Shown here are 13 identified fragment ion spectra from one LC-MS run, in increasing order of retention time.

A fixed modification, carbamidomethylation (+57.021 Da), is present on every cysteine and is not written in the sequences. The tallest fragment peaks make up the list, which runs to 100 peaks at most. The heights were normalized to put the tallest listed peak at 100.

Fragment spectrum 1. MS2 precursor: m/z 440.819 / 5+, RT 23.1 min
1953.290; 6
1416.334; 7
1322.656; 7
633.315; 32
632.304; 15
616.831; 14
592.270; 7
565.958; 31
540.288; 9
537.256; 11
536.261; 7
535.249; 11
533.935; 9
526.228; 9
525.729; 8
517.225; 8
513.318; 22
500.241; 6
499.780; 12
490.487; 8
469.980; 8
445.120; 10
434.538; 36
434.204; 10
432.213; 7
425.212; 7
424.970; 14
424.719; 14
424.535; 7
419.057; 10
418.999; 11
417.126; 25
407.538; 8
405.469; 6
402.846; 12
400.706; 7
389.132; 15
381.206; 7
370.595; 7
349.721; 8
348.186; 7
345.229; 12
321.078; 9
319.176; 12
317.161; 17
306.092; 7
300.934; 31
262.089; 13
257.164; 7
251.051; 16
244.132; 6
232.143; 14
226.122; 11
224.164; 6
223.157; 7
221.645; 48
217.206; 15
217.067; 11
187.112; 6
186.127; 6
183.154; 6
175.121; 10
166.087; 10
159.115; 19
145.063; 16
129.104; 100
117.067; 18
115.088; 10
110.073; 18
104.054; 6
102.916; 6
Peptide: GSVM[+15.9949]NPNDHPHGGGEGKAPIGR, probability 0.99
Peak identities:
104.054: immonium M
110.073: immonium H
117.067: a2
145.063: b2
175.121: y1
221.645: y4^2
226.122: b3-H2O
232.143: y2
244.132: b3
257.164: y5^2
345.229: y3
349.721: y7^2
499.780: y11^2
513.318: y5
565.958: y17^3
616.831: y13^2

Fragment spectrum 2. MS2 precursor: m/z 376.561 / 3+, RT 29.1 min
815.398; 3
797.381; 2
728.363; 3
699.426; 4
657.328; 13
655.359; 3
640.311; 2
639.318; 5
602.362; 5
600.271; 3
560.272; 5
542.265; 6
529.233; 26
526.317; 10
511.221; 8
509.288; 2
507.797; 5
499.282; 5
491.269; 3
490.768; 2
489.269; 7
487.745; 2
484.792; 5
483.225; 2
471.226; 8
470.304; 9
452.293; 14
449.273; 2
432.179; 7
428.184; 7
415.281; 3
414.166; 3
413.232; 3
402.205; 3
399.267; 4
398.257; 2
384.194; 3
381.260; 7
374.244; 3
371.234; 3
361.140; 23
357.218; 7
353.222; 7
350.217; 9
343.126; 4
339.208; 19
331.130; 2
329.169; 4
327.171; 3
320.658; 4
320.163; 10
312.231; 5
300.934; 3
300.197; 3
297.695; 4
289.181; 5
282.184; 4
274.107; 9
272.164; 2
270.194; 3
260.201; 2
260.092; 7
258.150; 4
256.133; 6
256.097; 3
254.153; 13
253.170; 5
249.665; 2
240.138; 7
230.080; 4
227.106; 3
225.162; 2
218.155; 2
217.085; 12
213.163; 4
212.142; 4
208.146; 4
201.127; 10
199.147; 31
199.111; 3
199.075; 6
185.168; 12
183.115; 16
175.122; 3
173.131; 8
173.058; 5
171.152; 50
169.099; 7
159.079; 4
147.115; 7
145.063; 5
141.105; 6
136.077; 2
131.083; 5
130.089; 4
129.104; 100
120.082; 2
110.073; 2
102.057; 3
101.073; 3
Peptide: IRQQLDNIK, probability 0.90
Peak identities:
101.073: immonium Q
129.104: y1-H2O
130.089: y1-NH3
147.115: y1
253.170: b2-NH3
260.201: y2
270.194: b2
357.218: y3-NH3
374.244: y3
398.257: b3
489.269: y4
499.282: y8-NH3^2
507.797: y8^2
509.288: b4-NH3
526.317: b4
602.362: y5

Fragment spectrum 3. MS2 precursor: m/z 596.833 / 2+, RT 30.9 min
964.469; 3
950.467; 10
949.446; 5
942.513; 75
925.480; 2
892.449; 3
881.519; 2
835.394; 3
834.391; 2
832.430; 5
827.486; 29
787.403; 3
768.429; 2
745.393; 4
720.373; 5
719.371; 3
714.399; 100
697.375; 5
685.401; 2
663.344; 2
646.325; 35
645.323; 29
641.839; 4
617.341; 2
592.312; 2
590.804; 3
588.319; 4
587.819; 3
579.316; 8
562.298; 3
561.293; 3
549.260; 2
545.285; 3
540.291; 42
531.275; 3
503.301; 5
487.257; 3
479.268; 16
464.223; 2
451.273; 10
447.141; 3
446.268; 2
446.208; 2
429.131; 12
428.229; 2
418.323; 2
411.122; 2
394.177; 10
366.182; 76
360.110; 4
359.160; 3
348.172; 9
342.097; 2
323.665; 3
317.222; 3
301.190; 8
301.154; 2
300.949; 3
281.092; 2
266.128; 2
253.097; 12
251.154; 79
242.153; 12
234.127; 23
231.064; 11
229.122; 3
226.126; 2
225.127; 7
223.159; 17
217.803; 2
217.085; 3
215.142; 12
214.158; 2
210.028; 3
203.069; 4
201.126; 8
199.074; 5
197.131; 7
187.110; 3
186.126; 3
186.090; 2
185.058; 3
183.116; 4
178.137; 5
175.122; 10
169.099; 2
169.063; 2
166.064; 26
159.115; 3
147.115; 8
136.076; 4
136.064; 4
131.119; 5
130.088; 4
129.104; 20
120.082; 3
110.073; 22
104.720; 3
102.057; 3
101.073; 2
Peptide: LHDIPNTVQR, probability 0.99
Peak identities:
101.073: immonium Q
110.073: immonium H
175.122: y1
183.116: int TV-H2O
201.126: int TV
223.159: a2
229.122: int DI
251.154: b2
253.097: int HD
348.172: b3-H2O
366.182: b3
451.273: a4
479.268: b4
503.301: y4
540.291: y9^2
588.319: p-NH3^2
617.341: y5
697.375: y6-NH3
714.399: y6
827.486: y7
925.480: y8-NH3
942.513: y8

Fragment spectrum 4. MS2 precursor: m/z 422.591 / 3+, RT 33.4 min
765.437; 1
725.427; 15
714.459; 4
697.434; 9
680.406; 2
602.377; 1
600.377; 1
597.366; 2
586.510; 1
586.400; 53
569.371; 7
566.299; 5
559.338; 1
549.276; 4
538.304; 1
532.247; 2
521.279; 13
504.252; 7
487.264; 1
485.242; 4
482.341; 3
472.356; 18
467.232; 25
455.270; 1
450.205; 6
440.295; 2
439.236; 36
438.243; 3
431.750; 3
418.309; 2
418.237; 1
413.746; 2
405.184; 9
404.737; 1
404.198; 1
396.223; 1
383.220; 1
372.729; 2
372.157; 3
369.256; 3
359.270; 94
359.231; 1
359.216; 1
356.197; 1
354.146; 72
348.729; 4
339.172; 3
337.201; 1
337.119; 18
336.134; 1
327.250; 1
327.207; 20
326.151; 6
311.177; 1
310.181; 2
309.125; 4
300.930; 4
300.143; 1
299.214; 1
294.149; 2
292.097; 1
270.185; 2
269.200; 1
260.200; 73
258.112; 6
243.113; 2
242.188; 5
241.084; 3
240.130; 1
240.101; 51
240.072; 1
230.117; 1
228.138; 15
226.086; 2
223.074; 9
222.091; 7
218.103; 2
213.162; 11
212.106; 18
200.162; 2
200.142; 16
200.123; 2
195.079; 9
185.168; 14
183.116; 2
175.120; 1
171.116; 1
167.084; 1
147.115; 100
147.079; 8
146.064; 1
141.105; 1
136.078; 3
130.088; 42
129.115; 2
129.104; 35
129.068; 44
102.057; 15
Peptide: KAHLVGTPAMIK, probability 0.85
Peak identities:
129.104: y1-H2O
130.088: y1-NH3
147.115: y1
183.116: b2-NH3
200.142: b2
242.188: y2-H2O
260.200: y2
270.185: int LVG
300.143: int PAM
337.201: b3
559.338: y5

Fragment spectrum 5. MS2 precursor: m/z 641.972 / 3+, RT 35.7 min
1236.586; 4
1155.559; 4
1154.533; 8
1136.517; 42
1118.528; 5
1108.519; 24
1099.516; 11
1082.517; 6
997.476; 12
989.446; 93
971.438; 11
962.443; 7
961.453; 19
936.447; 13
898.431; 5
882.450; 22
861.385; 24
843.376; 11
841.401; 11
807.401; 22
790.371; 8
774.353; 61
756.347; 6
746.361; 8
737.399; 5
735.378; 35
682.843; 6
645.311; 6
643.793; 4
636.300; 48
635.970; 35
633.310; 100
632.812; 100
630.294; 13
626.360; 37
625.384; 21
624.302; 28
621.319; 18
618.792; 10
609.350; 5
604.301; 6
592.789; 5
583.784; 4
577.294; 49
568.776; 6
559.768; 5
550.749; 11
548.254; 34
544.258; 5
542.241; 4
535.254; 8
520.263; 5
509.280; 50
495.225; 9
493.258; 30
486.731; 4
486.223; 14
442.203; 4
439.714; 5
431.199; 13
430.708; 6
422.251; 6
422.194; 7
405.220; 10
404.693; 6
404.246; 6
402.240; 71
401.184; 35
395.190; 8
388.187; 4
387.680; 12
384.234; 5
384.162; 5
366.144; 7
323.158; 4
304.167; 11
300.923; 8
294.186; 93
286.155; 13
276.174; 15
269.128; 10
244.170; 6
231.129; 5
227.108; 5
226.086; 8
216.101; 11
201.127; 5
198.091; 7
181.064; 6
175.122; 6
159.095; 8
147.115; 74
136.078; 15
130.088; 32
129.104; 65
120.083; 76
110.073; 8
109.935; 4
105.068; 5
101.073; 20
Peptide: QNSTEKHYEWQGFNR, probability 0.99
Peak identities:
101.073: a1
110.073: immonium H
120.083: immonium F
136.078: immonium Y
159.095: immonium W
175.122: y1
226.086: b2-NH3
404.693: b7-NH3^2
431.199: b4
486.223: b8-NH3^2
493.258: y4
550.749: b9-NH3^2
618.792: y9^2
621.319: y5
635.970: p-H2O^3
636.300: p-NH3^3
682.843: y10^2
790.371: y6-NH3
807.401: y6
841.401: y13^2
898.431: y14^2
936.447: y7
971.438: b8-NH3
1099.516: y8
Probable co-eluting peptide: ERDFPESQFK [z=2] - y1 147.115, b2 286.155, y2 294.186, b3 401.184, y4 509.280, b4 548.254, b5 645.311, y6 735.378, b6 774.353, b7 861.385, y7 882.450, b8 989.446, y8 997.476, b9 1136.517

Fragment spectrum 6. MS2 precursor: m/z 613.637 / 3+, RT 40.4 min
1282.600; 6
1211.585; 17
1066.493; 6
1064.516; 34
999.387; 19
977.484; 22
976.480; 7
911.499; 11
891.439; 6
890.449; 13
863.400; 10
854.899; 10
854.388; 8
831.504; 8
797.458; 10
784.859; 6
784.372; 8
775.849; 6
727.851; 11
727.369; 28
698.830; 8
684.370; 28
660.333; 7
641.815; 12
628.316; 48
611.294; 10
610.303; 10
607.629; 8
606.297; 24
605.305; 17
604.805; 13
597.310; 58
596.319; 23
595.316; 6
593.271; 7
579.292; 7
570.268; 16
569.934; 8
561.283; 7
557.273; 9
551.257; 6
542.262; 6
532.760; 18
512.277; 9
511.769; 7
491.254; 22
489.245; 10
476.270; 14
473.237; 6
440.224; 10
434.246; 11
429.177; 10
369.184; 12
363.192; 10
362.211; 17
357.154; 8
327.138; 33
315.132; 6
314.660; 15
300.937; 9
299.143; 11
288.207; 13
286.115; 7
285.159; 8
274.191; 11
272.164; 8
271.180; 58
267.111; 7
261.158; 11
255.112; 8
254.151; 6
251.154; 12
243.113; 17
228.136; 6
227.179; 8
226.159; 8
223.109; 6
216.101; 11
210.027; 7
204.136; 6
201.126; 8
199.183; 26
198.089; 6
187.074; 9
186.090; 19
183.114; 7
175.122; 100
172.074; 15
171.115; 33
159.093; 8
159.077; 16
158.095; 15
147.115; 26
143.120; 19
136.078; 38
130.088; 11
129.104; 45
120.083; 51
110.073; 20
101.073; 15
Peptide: LGTNGNAFSSYVHETNK, probability 0.99
Peak identities:
110.073: immonium H
120.083: immonium F
129.104: y1-H2O
130.088: y1-NH3
136.078: immonium Y
143.120: a2
147.115: y1
171.115: b2
243.113: int GNA
254.151: b3-H2O
261.158: y2
272.164: b3
314.660: y5^2
357.154: int NGNA
362.211: y3
369.184: b4-NH3
473.237: y4-H2O
489.245: y8^2
491.254: y4
532.760: y9^2
557.273: b6
606.297: y10^2
607.629: p-H2O^3
610.303: b7-H2O
611.294: b7-NH3
628.316: b7
641.815: y11^2
698.830: y12^2
775.849: y14-NH3^2
784.372: y14^2
854.388: y16-H2O^2
854.899: y16-NH3^2
863.400: y16^2
890.449: y7
977.484: y8
1064.516: y9
1211.585: b12

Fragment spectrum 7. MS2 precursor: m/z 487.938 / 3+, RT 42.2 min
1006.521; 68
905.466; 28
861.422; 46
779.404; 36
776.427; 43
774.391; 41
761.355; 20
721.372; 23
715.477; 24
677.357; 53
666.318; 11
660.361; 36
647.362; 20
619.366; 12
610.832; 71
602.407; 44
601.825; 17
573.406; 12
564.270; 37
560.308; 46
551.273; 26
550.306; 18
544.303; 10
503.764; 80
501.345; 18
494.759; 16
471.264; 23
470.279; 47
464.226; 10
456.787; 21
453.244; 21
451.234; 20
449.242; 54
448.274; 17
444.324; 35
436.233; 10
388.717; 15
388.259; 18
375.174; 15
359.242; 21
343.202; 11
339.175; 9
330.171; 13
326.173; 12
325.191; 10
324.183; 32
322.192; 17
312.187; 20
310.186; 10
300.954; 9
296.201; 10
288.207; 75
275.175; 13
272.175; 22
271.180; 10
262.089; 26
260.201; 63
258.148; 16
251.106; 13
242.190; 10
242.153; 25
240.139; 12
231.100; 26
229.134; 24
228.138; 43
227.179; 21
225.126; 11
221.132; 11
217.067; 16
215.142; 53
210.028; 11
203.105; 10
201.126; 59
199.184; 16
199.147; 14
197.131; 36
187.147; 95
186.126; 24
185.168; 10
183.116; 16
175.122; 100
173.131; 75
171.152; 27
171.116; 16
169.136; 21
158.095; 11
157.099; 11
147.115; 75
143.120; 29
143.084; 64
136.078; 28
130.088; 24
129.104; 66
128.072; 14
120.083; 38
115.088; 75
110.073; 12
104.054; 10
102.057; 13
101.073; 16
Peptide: AAVTITEVIDHHR, probability 0.99
Peak identities:
102.057: immonium E
110.073: immonium H
115.088: a2
143.084: b2
158.095: y1-NH3
175.122: y1
225.126: y3^2
242.153: b3
325.191: b4-H2O
330.171: int TEV
343.202: b4
388.717: y6^2
449.242: y3
453.244: y7^2
494.759: y8-H2O^2
503.764: y8^2
560.308: y9^2
564.270: y4
601.825: y10-H2O^2
610.832: y10^2
660.361: y11^2
677.357: y5
776.427: y6
905.466: y7
1006.521: y8
Probable co-eluting peptide: M[+15.9949]NLTLLQK [z=2] - y1 147.115, b2 262.089, y2 275.175, b3 375.174, y3 388.259, y4 501.345, y6 715.477

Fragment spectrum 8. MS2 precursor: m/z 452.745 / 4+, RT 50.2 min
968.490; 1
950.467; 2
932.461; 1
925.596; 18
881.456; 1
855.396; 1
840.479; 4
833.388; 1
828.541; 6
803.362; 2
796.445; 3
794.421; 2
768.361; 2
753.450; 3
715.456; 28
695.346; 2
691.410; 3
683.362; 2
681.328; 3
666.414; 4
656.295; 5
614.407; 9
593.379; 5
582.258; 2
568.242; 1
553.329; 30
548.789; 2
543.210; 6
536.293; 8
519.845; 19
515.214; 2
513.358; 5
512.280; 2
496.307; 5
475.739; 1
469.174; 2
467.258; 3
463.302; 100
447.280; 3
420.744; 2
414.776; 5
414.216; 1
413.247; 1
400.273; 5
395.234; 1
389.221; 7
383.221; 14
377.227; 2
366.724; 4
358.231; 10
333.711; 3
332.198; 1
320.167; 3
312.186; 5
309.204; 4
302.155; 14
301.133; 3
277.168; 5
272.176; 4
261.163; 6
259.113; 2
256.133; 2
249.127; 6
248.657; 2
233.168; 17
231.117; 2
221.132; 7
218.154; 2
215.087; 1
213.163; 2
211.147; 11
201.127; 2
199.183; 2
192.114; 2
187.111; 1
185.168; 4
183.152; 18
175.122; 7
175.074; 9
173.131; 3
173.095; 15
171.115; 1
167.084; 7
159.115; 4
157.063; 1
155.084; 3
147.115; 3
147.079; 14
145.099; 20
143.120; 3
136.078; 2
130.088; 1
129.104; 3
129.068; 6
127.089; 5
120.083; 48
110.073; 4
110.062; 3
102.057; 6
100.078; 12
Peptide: SSVDSHELLSSLGLAHR, probability 0.99
Peak identities:
102.057: immonium E
110.073: immonium H
147.079: a2
157.063: b2-H2O
175.074: b2
175.122: y1
192.114: y3^2
248.657: y4^2
256.133: b3-H2O
277.168: y5^2
312.186: y2
333.711: y6^2
377.227: y7^2
383.221: y3
420.744: y8^2
475.739: b9-H2O^2
496.307: y4
512.280: y14^3
553.329: y5
666.414: y6
753.450: y7
840.479: y8
855.396: b8
950.467: b9-H2O
968.490: b9
Probable co-eluting peptide: ATFLPLTTIKPR [z=3] - b2 173.095, y2 272.176, b3 320.167, y3 400.273, y4 513.358, y5 614.407, y6 715.456, y7 828.541, y8 925.596

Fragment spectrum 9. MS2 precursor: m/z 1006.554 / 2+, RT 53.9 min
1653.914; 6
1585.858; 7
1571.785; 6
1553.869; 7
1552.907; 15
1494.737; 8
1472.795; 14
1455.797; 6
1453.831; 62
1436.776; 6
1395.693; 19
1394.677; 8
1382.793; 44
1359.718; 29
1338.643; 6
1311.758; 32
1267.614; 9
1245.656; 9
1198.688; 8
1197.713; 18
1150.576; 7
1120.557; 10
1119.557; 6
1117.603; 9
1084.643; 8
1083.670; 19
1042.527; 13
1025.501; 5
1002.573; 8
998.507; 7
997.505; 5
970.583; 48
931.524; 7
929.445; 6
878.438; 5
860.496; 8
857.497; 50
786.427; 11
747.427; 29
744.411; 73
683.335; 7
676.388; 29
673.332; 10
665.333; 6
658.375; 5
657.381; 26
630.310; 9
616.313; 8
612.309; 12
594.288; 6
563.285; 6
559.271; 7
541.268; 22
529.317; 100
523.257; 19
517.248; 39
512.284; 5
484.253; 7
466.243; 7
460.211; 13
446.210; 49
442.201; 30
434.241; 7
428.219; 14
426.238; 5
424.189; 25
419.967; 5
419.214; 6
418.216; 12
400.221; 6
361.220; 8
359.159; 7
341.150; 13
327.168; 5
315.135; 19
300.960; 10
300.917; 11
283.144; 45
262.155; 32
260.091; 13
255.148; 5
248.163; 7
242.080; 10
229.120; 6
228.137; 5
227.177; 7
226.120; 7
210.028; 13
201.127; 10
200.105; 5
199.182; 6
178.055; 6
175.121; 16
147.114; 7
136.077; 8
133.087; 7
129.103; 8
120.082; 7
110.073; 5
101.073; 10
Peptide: DGSVTVAANNLLLSQPAVSR, probability 0.99
Peak identities:
101.073: immonium Q
175.121: y1
199.182: int LL-CO
201.127: int VT
226.120: int QP
227.177: int LL
228.137: int NL
242.080: b3-H2O
260.091: b3
262.155: y2
341.150: b4-H2O
359.159: b4
361.220: y3
426.238: int LSQP
442.201: b5-H2O
460.211: b5
529.317: y5
541.268: b6-H2O
612.309: b7-H2O
657.381: y6
744.411: y7
857.497: y8
929.445: b10
970.583: y9
1025.501: b11-NH3
1042.527: b11
1083.670: y10
1197.713: y11
1311.758: y12
1382.793: y13
1453.831: y14
1552.907: y15
Probable co-eluting peptide: AQDILINQDAAIAPIYQR [z=2] - b2 200.105, b3 315.135, b4 428.219, y5 676.388, y6 747.427, y12 1359.718

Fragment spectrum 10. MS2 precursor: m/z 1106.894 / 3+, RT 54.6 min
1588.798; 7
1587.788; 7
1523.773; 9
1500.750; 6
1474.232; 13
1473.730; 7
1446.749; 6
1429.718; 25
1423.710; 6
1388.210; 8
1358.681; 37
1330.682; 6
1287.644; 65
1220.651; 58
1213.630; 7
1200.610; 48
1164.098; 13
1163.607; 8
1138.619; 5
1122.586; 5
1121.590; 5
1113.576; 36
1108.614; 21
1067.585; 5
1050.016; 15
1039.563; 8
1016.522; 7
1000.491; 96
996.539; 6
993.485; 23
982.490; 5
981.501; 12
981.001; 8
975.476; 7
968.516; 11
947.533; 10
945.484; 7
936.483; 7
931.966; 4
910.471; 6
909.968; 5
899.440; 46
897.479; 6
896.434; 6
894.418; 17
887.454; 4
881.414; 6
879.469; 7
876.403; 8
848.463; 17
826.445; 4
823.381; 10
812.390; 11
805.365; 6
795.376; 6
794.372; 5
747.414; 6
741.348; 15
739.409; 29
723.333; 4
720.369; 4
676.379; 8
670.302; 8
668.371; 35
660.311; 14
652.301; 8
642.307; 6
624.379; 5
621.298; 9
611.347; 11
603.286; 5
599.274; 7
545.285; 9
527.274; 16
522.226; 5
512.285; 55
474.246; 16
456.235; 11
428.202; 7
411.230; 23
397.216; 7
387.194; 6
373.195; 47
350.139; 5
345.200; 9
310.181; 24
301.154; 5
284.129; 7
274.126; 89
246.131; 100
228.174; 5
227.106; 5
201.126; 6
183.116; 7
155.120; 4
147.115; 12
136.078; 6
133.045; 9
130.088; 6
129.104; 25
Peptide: CIVTADYAVKVPEGLDSAAASSITCAGVTTYK, probability 0.99
Peak identities:
129.104: y1-H2O
130.088: y1-NH3
133.045: a1
136.078: immonium Y
147.115: y1
183.116: int VT-H2O
201.126: int VT
227.106: int PE
228.174: int VK
246.131: a2
274.126: b2
284.129: int PEG
301.154: int SAAA
310.181: y2
345.200: a3
350.139: int ADY
373.195: b3
387.194: int VTAD
397.216: int PEGL
411.230: y3
456.235: b4-H2O
474.246: b4
527.274: b5-H2O
545.285: b5
599.274: int PEGLDS
611.347: y5
642.307: b6-H2O
660.311: b6
668.371: y6
739.409: y7
805.365: b7-H2O
823.381: b7
876.403: b8-H2O
894.418: b8
899.440: y8
909.968: b17^2
910.471: b17^2 iso1
936.483: b18-H2O^2
945.484: b18^2
975.476: b9-H2O
981.001: b19^2
981.501: b19^2 iso1
993.485: b9
1000.491: y9
1016.522: b20^2
1050.016: y21^2
1113.576: y10
1121.590: b10
1122.586: b10 iso1
1163.607: y23^2
1200.610: y11
1220.651: b11
1287.644: y12
1358.681: y13
1429.718: y14
1446.749: b13
1500.750: y15
1587.788: y16
1588.798: y16 iso1

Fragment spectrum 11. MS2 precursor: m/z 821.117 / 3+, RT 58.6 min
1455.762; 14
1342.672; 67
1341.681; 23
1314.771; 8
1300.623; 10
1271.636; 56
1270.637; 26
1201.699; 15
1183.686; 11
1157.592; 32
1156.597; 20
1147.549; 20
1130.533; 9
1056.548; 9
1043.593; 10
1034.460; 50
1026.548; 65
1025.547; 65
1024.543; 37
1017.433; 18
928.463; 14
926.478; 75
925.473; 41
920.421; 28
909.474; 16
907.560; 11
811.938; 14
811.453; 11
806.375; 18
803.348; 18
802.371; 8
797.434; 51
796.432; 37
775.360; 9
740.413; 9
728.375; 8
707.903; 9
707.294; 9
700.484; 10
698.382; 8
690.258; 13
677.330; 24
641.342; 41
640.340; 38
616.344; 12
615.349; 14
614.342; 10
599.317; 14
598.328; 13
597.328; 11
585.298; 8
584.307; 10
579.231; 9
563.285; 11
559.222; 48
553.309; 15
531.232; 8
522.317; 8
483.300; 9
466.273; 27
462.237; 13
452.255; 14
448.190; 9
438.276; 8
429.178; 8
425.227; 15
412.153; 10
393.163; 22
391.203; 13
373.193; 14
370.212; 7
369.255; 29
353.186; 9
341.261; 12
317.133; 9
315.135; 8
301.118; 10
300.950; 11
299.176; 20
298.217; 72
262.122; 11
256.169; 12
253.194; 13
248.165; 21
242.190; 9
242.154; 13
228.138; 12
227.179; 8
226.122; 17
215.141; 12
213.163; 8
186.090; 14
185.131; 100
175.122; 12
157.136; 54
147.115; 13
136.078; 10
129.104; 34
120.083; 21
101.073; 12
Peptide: IKVIFVDLDGTLLNNENTASER, probability 0.90
Peak identities:
120.083: immonium F
175.122: y1
242.190: b2
341.261: b3
462.237: y4
522.317: b9^2
563.285: y5
677.330: y6
700.484: b6
806.375: y7
920.421: y8
1017.433: y9-NH3
1034.460: y9
1147.549: y10
1183.686: b11-H2O
1201.699: b11

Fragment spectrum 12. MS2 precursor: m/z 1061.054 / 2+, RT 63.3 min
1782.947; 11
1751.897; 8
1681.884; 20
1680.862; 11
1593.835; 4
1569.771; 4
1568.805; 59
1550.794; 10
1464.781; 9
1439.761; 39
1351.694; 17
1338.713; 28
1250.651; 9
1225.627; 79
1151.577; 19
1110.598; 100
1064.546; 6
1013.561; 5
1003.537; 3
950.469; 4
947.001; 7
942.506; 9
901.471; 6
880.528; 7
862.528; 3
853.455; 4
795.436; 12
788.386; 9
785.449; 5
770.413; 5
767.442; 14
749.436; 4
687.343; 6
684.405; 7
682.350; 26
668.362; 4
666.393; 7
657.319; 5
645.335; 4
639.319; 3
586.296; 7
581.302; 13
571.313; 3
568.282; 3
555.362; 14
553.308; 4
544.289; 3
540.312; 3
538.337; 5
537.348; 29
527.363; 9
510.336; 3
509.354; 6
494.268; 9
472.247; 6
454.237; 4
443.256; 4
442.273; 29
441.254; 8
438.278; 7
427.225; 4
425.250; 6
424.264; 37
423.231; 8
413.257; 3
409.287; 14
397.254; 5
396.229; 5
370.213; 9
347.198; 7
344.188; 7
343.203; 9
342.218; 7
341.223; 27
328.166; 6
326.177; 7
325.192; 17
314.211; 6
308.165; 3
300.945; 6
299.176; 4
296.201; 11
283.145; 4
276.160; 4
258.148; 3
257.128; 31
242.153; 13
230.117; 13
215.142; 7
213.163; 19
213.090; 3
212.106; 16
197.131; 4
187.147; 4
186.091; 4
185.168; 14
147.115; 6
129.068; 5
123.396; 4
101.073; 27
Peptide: AGQIASELTVSYLTTYFEK, probability 0.99
Peak identities:
101.073: a2
129.068: b2
147.115: y1
257.128: b3
258.148: y2-H2O
276.160: y2
296.201: int LTV-H2O
299.176: int GQI
314.211: int LTV
326.177: int ELT-H2O
342.218: a4
344.188: int ELT
370.213: b4
413.257: a5
423.231: y3
441.254: b5
443.256: int ELTV
568.282: y4-H2O
586.296: y4
639.319: b7-H2O
687.343: y5
770.413: b8
788.386: y6
853.455: b9-H2O
901.471: y7
1064.546: y8
1151.577: y9
1250.651: y10
1351.694: y11
1464.781: y12
1593.835: y13
1680.862: y14
1751.897: y15

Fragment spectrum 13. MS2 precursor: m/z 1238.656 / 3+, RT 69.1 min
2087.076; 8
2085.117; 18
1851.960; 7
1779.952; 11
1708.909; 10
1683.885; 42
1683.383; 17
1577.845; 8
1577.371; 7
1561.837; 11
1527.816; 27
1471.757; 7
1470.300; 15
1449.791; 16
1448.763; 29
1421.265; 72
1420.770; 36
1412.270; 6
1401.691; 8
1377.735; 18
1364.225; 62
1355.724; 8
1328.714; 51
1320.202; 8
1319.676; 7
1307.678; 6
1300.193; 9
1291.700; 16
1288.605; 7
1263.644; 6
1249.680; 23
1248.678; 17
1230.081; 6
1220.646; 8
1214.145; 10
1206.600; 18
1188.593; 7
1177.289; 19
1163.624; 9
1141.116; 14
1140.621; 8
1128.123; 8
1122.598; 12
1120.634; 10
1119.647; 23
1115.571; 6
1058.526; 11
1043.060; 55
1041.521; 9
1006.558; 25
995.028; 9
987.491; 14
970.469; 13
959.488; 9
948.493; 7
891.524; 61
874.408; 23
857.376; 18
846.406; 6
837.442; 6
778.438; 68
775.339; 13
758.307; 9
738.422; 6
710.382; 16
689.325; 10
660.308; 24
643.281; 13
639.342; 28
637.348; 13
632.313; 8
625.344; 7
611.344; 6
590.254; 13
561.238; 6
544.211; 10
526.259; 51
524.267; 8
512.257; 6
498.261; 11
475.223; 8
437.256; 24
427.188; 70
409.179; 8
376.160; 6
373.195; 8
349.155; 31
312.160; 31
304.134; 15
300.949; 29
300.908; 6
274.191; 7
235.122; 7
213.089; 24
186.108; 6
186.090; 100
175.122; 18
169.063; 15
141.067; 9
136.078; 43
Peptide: ANYPDVDVIAGTATAGIPHAAFIAEELDLPMIYVR, probability 0.99
Peak identities:
136.078: immonium Y
169.063: b2-NH3
175.122: y1
186.090: b2
213.089: int PD
235.122: int PH
274.191: y2
312.160: int PDV
349.155: b3
427.188: int PDVD
437.256: y3
475.223: int YPDV
524.267: int PHAAF
526.259: int PDVDV
544.211: b5-NH3
561.238: b5
632.313: a6
639.342: int PDVDVI
643.281: b6-NH3
660.308: b6
758.307: b7-NH3
775.339: b7
778.438: y6
846.406: a8
857.376: b8-NH3
874.408: b8
891.524: y7
959.488: b20-NH3^2
970.469: b9-NH3
987.491: b9
1006.558: y8
1041.521: b10-NH3
1043.060: y18^2
1058.526: b10
1115.571: b11
1119.647: y9
1122.598: y32^3
1128.123: y20^2
1163.624: y21^2
1214.145: y22^2
1248.678: y10
1249.680: y23^2
1291.700: y24-NH3^2
1300.193: y24^2
1320.202: y25-NH3^2
1328.714: y25^2
1355.724: y26-NH3^2
1364.225: y26^2
1377.735: y11
1412.270: y27-NH3^2
1420.770: y27^2
1421.265: y27^2 iso1
1448.763: y12
1470.300: y28^2
1527.816: y29^2
1561.837: y13
1577.371: y30^2
1683.383: y32^2
1683.885: y32^2 iso1
1708.909: y14
1779.952: y15
2085.117: y18

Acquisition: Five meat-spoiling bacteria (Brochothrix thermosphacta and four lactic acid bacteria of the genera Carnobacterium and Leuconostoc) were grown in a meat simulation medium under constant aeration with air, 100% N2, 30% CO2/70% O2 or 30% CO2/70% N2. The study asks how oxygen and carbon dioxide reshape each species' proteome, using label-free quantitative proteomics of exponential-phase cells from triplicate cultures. The peptides come from proteins digested with trypsin. Setup: Q Exactive HF-X, HCD.